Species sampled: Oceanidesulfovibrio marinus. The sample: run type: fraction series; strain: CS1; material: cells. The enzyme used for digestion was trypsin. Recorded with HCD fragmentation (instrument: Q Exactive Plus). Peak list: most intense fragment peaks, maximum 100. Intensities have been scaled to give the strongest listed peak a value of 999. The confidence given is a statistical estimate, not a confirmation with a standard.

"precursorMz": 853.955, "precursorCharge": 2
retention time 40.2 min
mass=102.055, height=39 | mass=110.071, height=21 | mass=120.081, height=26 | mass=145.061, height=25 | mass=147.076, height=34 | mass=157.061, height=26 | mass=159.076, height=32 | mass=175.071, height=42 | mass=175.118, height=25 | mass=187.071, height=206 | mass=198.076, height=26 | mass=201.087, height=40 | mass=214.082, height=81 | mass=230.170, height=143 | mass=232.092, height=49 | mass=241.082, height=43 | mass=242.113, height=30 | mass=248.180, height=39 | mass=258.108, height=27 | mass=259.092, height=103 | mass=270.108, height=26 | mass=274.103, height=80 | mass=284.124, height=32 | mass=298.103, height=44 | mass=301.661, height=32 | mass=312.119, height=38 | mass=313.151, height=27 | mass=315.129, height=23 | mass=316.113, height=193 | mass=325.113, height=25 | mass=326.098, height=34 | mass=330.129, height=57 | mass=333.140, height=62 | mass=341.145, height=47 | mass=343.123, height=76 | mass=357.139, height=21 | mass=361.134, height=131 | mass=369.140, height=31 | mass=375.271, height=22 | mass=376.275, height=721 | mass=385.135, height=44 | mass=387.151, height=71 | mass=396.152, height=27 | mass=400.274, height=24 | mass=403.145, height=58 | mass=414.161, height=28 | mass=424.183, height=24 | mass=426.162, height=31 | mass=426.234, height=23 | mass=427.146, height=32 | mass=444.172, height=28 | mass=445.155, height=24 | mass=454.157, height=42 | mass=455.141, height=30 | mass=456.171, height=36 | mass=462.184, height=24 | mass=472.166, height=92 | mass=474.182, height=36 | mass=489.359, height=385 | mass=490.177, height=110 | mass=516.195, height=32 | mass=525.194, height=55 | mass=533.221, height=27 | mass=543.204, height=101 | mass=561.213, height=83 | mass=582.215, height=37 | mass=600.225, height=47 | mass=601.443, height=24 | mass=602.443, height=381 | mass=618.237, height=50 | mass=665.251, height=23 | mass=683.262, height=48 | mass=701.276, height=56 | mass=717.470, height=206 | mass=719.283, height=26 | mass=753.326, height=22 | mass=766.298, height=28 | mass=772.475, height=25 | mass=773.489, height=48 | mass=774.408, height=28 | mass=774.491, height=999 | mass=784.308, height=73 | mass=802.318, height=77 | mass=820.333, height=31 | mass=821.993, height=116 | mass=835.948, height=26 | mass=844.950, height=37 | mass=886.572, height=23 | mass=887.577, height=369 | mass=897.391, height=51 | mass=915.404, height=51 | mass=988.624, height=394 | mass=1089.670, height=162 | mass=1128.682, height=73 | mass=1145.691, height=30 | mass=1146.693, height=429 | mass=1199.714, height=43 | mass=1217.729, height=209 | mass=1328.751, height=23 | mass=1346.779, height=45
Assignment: SSGEEAGTTLGDLLK(tmt) (firm)
Formula: C69[13C]4H124N17[15N]O28
Explained intensity: 81%
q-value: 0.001
From protein: Small ribosomal subunit protein bS1 (DQK91_03295, A0A6P1ZKT8)
Position in protein: 552-566
Measured neutral mass: 1705.895 Da
Order not shown by the fragments: none
Annotated peaks:
102.055	imm. E
145.061	internal-SG
147.076	a2+
157.061	b2-H2O+
159.076	internal-GT
175.071	b2+
187.071	internal-GE
201.087	internal-EA
214.082	b3-H2O+
230.170	whole tag
232.092	b3+
241.082	internal-EE-H2O
258.108	internal-EAG
259.092	internal-EE
274.103	internal-SGE
298.103	internal-GEE-H2O
312.119	internal-EEA-H2O
316.113	internal-GEE
330.129	internal-EEA
333.140	a4+
343.123	b4-H2O+
361.134	b4+
376.275	y1+
387.151	internal-GEEA
403.145	internal-SGEE
462.184	a5+
472.166	b5-H2O+
489.359	y2+
490.177	b5+
533.221	a6+
543.204	b6-H2O+
561.213	b6+
600.225	b7-H2O+
602.443	y3+
618.237	b7+
701.276	b8-H2O+
717.470	y4+
719.283	b8+
774.491	y5+
802.318	b9-H2O+
820.333	b9+
844.950	prec-H2O++
887.577	y6+
915.404	b10-H2O+
988.624	y7+
1089.670	y8+
1128.682	y9-H2O+
1146.693	y9+
1199.714	y10-H2O+
1217.729	y10+
1328.751	y11-H2O+
1346.779	y11+